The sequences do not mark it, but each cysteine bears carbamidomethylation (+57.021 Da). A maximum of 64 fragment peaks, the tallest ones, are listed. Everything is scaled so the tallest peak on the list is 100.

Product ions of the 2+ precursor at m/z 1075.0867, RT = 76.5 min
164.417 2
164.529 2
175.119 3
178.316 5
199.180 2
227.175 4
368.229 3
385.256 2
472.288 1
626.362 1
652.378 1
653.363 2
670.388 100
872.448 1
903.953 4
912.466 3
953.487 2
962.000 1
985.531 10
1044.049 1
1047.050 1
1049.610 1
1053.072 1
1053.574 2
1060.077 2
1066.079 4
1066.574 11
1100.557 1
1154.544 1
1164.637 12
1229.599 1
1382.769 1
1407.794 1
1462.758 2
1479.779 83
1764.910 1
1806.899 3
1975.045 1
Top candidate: IIVPLNNREN[Deamidated]ISDPTSPLR (99%)
Modifications: deamidation on N10
Elemental formula: C93H157N27O31
Calculated monoisotopic mass: 2148.1539 Da
Backbone bonds with an ion: 10 of 18
Organism: Homo sapiens
Measured neutral mass: 2148.159 Da
Order taken from the database: P4-R8, S12-D13, P14-T15, P17-L18
Assignments:
y1: 175.119
a2: 199.180
b2: 227.175
y3-NH3: 368.229
y3: 385.256
y4: 472.288
y6-H2O: 652.378
y6-NH3: 653.363
y6: 670.388
y8: 872.448
y16-NH3(2+): 903.953
y16(2+): 912.466
y17-NH3(2+): 953.487
y17(2+): 962.000
y9: 985.531
b9: 1049.610
prec-H2O(2+): 1066.079
prec-NH3(2+): 1066.574
y10: 1100.557
b10: 1164.637
y11: 1229.599
b13-NH3: 1462.758
b13: 1479.779
b16: 1764.910
y16-NH3: 1806.899
b18: 1975.045

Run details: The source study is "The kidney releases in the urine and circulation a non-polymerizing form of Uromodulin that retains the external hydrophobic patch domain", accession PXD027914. Source species: Homo sapiens. Protease: trypsin. Fragmentation: HCD.